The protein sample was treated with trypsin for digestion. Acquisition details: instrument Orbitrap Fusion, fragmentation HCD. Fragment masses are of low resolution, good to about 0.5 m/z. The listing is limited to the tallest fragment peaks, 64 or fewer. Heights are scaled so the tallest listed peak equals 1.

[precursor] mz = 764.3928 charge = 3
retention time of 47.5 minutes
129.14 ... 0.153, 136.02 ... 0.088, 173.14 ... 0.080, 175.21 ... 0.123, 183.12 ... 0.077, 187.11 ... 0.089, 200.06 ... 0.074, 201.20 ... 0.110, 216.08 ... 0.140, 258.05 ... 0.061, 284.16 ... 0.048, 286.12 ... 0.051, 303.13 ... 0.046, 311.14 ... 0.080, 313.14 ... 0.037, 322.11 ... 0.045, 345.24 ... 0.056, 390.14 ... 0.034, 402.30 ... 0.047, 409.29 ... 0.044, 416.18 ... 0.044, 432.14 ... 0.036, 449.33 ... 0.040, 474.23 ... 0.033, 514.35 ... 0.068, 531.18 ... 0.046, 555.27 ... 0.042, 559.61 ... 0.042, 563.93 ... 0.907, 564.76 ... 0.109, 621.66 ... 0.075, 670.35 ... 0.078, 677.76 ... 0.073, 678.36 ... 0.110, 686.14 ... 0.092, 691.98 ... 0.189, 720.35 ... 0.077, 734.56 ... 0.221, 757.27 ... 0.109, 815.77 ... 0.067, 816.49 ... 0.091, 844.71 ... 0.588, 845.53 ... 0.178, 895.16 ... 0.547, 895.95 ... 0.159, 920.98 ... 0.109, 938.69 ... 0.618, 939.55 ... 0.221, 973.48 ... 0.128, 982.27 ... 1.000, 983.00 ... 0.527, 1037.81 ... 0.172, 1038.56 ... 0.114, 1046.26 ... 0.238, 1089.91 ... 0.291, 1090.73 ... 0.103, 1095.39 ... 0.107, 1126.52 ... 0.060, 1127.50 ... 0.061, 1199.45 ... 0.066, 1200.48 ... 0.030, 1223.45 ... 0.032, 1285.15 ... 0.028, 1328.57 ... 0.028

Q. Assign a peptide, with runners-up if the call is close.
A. LSQSSTGYIIDVRNPEEVQR
Match confidence: 99%
Close rivals: none found

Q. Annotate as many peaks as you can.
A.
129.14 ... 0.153 [?], 136.02 ... 0.088 [Y immonium], 173.14 ... 0.080 [a2], 175.21 ... 0.123 [y1], 183.12 ... 0.077 [b2-H2O], 187.11 ... 0.089 [?], 200.06 ... 0.074 [?], 201.20 ... 0.110 [b2], 216.08 ... 0.140 [?], 258.05 ... 0.061 [?], 284.16 ... 0.048 [?], 286.12 ... 0.051 [y2-NH3], 303.13 ... 0.046 [y2], 311.14 ... 0.080 [b3-H2O], 313.14 ... 0.037 [?], 322.11 ... 0.045 [?], 345.24 ... 0.056 [?], 390.14 ... 0.034 [?], 402.30 ... 0.047 [y3], 409.29 ... 0.044 [?], 416.18 ... 0.044 [b4], 432.14 ... 0.036 [?], 449.33 ... 0.040 [?], 474.23 ... 0.033 [?], 514.35 ... 0.068 [?], 531.18 ... 0.046 [y4], 555.27 ... 0.042 [?], 559.61 ... 0.042 [?], 563.93 ... 0.907 [?], 564.76 ... 0.109 [?], 621.66 ... 0.075 [y10²⁺], 670.35 ... 0.078 [?], 677.76 ... 0.073 [?], 678.36 ... 0.110 [?], 686.14 ... 0.092 [?], 691.98 ... 0.189 [?], 720.35 ... 0.077 [?], 734.56 ... 0.221 [y12²⁺], 757.27 ... 0.109 [y6], 815.77 ... 0.067 [?], 816.49 ... 0.091 [?], 844.71 ... 0.588 [y14²⁺], 845.53 ... 0.178 [?], 895.16 ... 0.547 [y15²⁺], 895.95 ... 0.159 [?], 920.98 ... 0.109 [?], 938.69 ... 0.618 [y16²⁺], 939.55 ... 0.221 [?], 973.48 ... 0.128 [?], 982.27 ... 1.000 [y17²⁺], 983.00 ... 0.527 [?], 1037.81 ... 0.172 [?], 1038.56 ... 0.114 [?], 1046.26 ... 0.238 [y18²⁺], 1089.91 ... 0.291 [y19²⁺], 1090.73 ... 0.103 [?], 1095.39 ... 0.107 [?], 1126.52 ... 0.060 [y9], 1127.50 ... 0.061 [?], 1199.45 ... 0.066 [?], 1200.48 ... 0.030 [?], 1223.45 ... 0.032 [?], 1285.15 ... 0.028 [?], 1328.57 ... 0.028 [?]